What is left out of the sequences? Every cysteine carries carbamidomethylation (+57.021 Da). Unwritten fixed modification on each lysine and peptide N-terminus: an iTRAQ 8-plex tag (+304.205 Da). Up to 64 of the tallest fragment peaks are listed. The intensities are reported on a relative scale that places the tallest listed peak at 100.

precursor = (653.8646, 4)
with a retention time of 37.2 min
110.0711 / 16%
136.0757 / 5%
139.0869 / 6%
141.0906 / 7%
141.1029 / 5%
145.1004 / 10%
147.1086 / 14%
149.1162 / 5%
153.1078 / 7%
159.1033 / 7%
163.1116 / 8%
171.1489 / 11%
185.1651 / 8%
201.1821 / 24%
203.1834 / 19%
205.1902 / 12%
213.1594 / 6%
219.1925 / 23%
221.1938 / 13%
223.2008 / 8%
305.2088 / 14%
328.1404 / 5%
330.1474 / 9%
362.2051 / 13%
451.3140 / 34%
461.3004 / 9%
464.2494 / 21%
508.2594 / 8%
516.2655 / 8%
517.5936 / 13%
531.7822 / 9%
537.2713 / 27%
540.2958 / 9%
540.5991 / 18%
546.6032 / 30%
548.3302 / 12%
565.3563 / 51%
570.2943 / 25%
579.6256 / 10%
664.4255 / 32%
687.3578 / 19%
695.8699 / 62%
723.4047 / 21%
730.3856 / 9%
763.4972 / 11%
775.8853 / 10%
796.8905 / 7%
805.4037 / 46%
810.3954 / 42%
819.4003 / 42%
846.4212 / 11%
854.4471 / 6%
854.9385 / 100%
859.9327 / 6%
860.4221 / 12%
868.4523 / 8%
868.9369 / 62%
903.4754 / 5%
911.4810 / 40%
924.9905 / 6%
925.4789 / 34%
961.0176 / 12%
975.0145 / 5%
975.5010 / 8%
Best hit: RFDAERPVDCSVIVVNK (confidence 99%)
Elemental formula: C100[13C]14H190N32[15N]2O33S
Monoisotopic mass: 2611.4366 Da
Explained intensity: 51%
Protein: Nuclear receptor coactivator 5 (NCOA5, A0A8C2RW77)
Position in protein: 196-212
Precursor neutral mass: 2611.429 Da
Order taken from the database: R1-D3, A4-R6, P7-D9
Fragment assignments:
110.0711 / 16% n/a
136.0757 / 5% n/a
139.0869 / 6% n/a
141.0906 / 7% n/a
141.1029 / 5% n/a
145.1004 / 10% n/a
147.1086 / 14% n/a
149.1162 / 5% n/a
153.1078 / 7% n/a
159.1033 / 7% n/a
163.1116 / 8% n/a
171.1489 / 11% n/a
185.1651 / 8% internal VI-CO
201.1821 / 24% n/a
203.1834 / 19% n/a
205.1902 / 12% n/a
213.1594 / 6% internal VI
219.1925 / 23% n/a
221.1938 / 13% n/a
223.2008 / 8% n/a
305.2088 / 14% intact tag
328.1404 / 5% n/a
330.1474 / 9% n/a
362.2051 / 13% b3(2+)
451.3140 / 34% y1
461.3004 / 9% n/a
464.2494 / 21% b9(3+)
508.2594 / 8% n/a
516.2655 / 8% n/a
517.5936 / 13% b10(3+)
531.7822 / 9% b6-NH3(2+)
537.2713 / 27% n/a
540.2958 / 9% b6(2+)
540.5991 / 18% n/a
546.6032 / 30% b11(3+)
548.3302 / 12% y2-NH3
565.3563 / 51% y2
570.2943 / 25% n/a
579.6256 / 10% b12(3+)
664.4255 / 32% y3
687.3578 / 19% b9-NH3(2+)
695.8699 / 62% b9(2+)
723.4047 / 21% b3
730.3856 / 9% n/a
763.4972 / 11% y4
775.8853 / 10% b10(2+)
796.8905 / 7% n/a
805.4037 / 46% n/a
810.3954 / 42% b11-H2O(2+)
819.4003 / 42% b11(2+)
846.4212 / 11% n/a
854.4471 / 6% n/a
854.9385 / 100% n/a
859.9327 / 6% b12-H2O(2+)
860.4221 / 12% b12-NH3(2+)
868.4523 / 8% n/a
868.9369 / 62% b12(2+)
903.4754 / 5% n/a
911.4810 / 40% n/a
924.9905 / 6% n/a
925.4789 / 34% b13(2+)
961.0176 / 12% n/a
975.0145 / 5% b14(2+)
975.5010 / 8% n/a

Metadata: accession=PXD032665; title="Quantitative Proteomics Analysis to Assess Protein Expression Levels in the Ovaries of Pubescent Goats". The sample was prepared from Capra hircus. Proteolysis: trypsin. The data come from Q Exactive HF.